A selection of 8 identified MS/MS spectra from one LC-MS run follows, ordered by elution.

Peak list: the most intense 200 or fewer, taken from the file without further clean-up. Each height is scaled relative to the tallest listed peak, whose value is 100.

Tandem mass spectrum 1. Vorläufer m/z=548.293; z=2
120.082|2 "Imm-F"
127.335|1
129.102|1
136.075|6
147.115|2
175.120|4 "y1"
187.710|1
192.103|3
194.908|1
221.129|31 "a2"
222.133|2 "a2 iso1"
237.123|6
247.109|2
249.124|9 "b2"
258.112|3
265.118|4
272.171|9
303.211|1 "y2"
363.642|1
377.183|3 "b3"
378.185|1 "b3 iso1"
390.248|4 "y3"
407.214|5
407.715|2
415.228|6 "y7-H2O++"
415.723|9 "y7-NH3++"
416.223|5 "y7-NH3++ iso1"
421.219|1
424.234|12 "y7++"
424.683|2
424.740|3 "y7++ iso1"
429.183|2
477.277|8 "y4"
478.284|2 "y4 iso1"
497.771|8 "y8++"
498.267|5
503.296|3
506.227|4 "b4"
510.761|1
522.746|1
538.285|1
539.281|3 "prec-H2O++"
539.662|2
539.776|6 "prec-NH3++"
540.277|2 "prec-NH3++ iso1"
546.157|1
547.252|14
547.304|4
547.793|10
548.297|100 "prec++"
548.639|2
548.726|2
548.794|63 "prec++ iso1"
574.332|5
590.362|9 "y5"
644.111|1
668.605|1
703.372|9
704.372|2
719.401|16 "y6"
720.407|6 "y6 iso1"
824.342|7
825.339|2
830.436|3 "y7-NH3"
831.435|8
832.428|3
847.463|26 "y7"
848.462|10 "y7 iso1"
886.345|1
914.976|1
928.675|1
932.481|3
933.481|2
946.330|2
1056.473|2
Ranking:
- TFQELSSKR	99%
PTMs: none; Elemental formula: C47H78N14O16; Calculated monoisotopic mass: 1094.5720 Da
Likely co-fragmented peptide: YTQEANTLR (2+), giving b2 at 265.118, y4 at 503.296, y5 at 574.332, y6 at 703.372, y7 at 831.435, y8 at 932.481

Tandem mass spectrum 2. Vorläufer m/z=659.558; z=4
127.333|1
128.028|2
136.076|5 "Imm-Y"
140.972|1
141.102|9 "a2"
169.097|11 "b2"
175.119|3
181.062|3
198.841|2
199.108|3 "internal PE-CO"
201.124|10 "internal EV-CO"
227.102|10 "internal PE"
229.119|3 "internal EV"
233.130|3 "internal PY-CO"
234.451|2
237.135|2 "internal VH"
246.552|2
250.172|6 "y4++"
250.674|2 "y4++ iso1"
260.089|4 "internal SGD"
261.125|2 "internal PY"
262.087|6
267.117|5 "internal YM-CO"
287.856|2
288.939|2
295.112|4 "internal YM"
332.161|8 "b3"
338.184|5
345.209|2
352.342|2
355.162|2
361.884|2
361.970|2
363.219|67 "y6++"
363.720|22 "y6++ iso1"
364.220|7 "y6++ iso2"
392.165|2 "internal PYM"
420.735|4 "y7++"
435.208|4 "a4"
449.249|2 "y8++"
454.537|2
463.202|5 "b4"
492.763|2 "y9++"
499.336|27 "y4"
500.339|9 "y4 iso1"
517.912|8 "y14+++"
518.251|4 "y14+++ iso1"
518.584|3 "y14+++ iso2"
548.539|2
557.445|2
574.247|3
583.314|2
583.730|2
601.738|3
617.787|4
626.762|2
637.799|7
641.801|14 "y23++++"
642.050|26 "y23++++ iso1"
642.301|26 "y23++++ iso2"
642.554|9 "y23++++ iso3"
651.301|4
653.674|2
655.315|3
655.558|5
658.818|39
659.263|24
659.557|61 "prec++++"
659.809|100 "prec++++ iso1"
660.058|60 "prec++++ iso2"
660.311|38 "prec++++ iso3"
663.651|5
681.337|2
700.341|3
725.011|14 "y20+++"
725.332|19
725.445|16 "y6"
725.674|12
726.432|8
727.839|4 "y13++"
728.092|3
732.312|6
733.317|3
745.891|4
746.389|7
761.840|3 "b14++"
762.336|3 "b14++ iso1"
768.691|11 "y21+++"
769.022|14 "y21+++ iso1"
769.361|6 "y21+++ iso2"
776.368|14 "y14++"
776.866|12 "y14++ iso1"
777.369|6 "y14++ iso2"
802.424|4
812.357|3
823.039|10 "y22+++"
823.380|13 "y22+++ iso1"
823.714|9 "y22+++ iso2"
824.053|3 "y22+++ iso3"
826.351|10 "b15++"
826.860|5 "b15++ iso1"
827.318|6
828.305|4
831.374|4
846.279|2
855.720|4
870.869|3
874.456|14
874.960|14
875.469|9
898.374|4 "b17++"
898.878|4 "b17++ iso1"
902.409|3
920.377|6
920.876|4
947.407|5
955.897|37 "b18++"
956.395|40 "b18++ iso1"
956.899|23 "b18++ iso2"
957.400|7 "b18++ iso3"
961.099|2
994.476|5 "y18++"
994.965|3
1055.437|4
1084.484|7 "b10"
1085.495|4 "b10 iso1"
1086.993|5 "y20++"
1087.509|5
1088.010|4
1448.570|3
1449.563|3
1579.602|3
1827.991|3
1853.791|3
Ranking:
- APYMGQAEVHPPEDESGDPEPVRK	99%
PTMs: none; Elemental formula: C113H171N31O40S; Calculated monoisotopic mass: 2634.2020 Da

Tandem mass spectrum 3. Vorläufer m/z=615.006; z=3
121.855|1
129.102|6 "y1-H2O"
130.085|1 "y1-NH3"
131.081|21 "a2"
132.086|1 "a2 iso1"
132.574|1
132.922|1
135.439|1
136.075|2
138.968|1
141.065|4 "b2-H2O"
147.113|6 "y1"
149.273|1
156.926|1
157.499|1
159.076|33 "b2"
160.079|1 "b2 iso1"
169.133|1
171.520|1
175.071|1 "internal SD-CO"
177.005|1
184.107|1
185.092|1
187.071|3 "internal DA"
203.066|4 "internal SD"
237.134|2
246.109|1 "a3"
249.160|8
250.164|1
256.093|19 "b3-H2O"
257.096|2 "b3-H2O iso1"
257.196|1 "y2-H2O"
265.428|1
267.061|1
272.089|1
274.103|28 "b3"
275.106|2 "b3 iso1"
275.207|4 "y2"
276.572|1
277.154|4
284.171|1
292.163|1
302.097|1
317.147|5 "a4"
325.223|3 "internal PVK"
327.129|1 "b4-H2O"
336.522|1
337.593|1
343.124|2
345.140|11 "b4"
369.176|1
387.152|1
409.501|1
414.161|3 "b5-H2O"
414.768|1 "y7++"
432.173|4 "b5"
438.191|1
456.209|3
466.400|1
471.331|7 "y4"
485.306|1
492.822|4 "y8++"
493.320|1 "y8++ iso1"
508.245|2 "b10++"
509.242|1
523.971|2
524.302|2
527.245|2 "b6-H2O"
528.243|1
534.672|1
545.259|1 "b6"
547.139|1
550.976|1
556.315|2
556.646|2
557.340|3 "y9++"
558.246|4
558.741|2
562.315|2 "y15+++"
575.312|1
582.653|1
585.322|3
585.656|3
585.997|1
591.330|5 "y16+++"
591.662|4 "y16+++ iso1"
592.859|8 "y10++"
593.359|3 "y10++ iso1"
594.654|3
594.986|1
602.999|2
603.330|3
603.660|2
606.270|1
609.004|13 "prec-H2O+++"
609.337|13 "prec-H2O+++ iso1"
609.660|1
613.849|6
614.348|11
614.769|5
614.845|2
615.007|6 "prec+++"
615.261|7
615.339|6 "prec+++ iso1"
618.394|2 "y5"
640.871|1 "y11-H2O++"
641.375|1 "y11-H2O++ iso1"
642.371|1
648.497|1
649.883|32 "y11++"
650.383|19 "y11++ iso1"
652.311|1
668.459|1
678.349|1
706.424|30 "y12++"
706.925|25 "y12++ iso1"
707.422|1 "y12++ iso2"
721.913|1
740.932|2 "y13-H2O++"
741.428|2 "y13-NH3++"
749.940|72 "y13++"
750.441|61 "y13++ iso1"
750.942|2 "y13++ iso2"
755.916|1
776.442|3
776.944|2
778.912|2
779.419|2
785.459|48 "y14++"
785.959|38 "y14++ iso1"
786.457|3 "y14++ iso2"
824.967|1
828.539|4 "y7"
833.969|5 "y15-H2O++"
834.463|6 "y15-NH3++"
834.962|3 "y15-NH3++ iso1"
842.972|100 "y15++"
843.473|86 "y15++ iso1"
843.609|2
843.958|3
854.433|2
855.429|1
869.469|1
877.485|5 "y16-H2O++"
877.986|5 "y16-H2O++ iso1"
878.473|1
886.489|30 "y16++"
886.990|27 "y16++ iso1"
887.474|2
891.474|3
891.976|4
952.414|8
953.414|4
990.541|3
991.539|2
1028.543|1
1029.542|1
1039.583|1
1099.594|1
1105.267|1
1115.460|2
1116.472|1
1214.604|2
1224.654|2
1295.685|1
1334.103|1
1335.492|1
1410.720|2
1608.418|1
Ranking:
- ASDASLNAERPLFPVKK	99%
PTMs: none; Elemental formula: C82H135N23O25; Calculated monoisotopic mass: 1841.9999 Da

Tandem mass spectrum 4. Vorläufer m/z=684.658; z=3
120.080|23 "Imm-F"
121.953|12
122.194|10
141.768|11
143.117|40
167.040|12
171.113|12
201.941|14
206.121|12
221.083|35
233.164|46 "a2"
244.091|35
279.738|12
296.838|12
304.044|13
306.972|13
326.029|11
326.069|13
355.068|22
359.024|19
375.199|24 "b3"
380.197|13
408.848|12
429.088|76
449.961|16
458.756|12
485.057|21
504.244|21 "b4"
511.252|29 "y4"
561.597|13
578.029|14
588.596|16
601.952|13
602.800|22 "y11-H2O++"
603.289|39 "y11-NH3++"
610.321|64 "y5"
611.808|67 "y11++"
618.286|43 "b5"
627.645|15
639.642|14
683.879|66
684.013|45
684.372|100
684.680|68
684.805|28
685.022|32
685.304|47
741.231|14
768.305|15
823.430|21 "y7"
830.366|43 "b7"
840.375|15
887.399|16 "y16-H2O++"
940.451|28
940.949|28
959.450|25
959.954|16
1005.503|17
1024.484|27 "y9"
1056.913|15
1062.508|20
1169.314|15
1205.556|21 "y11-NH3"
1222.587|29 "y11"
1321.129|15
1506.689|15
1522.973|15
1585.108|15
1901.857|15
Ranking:
- FLNENPDPTNSNVVNYSK	90%
PTMs: none; Elemental formula: C89H134N24O32; Calculated monoisotopic mass: 2050.9596 Da

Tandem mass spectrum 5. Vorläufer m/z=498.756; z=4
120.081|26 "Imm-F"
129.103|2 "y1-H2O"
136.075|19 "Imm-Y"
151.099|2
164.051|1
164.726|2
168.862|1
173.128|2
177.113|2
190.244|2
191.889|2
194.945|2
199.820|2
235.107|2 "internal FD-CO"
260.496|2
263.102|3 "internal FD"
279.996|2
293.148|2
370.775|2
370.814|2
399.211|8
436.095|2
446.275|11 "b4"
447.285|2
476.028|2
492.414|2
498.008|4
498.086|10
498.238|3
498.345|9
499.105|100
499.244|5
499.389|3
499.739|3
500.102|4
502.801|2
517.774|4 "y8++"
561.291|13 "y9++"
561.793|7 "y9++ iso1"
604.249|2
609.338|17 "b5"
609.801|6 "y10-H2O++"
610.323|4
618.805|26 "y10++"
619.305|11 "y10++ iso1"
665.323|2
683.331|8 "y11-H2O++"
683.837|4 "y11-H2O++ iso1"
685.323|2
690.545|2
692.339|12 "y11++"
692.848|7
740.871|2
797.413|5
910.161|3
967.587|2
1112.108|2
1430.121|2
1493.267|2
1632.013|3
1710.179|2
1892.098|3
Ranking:
- KGLFYFDSTYRPC[Carbamidomethyl]PLK	90%
PTMs: carbamidomethylation on C13; Elemental formula: C94H138N22O24S; Calculated monoisotopic mass: 1990.9975 Da

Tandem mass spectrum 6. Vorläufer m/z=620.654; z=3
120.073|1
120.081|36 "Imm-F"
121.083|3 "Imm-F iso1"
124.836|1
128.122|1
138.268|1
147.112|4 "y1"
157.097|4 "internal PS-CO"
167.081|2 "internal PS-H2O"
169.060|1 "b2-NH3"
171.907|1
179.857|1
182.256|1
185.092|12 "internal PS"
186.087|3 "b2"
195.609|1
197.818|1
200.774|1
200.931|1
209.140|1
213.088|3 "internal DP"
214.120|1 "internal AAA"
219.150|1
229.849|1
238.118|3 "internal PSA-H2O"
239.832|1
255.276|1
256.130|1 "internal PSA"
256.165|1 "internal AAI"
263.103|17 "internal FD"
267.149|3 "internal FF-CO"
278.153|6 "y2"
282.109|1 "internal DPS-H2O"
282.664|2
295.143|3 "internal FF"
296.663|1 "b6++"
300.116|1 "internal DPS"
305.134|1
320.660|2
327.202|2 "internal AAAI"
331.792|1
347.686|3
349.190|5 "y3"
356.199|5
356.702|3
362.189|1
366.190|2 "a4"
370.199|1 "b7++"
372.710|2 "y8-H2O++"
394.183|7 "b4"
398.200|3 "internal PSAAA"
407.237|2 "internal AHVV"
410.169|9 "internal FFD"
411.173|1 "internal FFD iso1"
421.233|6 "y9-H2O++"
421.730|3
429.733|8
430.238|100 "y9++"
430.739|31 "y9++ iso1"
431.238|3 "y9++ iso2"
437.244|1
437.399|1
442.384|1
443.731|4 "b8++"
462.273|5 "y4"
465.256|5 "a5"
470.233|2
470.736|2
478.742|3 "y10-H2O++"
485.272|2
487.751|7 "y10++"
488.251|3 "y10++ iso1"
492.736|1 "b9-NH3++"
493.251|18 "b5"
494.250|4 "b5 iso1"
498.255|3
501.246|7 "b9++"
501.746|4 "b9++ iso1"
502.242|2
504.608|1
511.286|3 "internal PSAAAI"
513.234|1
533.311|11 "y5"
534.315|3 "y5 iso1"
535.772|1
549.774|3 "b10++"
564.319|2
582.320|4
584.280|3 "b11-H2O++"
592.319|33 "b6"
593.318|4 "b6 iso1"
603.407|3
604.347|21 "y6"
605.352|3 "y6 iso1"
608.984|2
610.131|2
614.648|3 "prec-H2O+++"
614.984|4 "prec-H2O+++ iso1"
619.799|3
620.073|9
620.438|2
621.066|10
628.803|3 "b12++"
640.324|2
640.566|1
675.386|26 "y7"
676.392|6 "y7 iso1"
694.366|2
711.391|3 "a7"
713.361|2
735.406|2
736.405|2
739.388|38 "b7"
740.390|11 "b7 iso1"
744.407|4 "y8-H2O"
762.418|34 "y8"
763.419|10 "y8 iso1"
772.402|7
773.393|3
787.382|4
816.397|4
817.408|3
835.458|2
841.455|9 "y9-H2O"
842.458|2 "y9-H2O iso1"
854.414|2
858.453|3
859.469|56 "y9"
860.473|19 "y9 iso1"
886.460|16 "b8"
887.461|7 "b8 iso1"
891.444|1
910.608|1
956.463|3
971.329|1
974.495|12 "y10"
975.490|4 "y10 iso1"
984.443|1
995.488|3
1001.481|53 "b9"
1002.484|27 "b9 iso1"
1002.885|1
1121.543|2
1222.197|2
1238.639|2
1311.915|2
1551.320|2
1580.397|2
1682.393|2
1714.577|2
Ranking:
- GQAHVVFFDPSAAAIAMK	99%
PTMs: none; Elemental formula: C85H130N22O23S; Calculated monoisotopic mass: 1858.9400 Da

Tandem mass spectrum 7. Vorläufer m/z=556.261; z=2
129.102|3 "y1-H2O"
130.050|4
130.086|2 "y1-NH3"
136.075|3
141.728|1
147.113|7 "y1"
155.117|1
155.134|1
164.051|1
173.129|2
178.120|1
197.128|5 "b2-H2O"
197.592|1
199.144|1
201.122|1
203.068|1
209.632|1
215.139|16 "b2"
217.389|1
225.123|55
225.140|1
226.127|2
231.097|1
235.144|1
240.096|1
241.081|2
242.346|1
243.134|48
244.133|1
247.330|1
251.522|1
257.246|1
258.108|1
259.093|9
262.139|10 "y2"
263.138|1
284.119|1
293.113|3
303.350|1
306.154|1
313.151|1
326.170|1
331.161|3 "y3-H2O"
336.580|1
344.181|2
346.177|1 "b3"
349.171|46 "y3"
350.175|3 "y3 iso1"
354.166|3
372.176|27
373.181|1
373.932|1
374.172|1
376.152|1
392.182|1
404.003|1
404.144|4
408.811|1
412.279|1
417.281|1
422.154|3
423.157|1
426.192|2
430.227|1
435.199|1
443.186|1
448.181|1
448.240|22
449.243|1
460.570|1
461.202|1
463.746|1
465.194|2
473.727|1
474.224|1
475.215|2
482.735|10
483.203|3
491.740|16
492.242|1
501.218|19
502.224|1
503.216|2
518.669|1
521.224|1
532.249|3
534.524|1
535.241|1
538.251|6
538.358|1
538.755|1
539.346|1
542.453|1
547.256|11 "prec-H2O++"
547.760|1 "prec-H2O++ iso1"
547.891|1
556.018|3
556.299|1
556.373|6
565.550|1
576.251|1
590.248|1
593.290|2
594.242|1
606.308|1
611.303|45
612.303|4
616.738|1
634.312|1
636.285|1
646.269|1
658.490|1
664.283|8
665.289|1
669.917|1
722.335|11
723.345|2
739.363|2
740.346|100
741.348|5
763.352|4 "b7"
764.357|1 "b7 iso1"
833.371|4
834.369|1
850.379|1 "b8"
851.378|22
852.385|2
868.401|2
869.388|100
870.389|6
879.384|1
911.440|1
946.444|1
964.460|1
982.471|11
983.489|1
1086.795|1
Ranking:
- TLMVAC[Carbamidomethyl]SSDK	90%
PTMs: carbamidomethylation on C6; Elemental formula: C44H78N12O17S2; Calculated monoisotopic mass: 1110.5049 Da

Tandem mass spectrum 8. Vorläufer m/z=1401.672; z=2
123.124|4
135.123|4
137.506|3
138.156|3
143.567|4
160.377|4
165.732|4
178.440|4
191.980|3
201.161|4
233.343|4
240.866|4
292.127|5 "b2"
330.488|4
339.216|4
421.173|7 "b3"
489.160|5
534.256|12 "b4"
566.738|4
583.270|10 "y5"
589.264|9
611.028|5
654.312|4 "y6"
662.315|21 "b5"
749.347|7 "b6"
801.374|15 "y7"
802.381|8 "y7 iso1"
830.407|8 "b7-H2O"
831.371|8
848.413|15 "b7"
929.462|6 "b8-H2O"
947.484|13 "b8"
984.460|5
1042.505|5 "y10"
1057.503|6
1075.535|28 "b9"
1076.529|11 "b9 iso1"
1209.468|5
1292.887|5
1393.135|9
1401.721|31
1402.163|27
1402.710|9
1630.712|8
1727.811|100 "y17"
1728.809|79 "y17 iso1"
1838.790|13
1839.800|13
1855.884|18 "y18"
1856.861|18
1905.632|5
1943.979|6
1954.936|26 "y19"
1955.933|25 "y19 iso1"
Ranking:
- YQELQSVVQPGSLDSEAGIFASSFDK	90%
PTMs: none; Elemental formula: C124H188N30O44; Calculated monoisotopic mass: 2801.3396 Da

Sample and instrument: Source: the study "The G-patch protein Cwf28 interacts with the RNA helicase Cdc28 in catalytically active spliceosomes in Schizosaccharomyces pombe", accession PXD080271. Source organism: Schizosaccharomyces pombe. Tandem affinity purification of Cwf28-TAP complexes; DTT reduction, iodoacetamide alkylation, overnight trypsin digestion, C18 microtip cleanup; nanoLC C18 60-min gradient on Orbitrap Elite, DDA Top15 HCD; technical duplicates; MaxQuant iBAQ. The sample: strain: h- cwf28-TAP::KanMX4; genotype: Cwf28 C-terminally TAP-tagged; material: tandem affinity purification eluate from cells; treatment: bait: Cwf28-TAP; medium: YE + 5S, 32 °C; extract: tandem affinity purification, tryptic digest. The digest was prepared with trypsin. Fragmentation: HCD; instrument: LTQ Orbitrap Elite.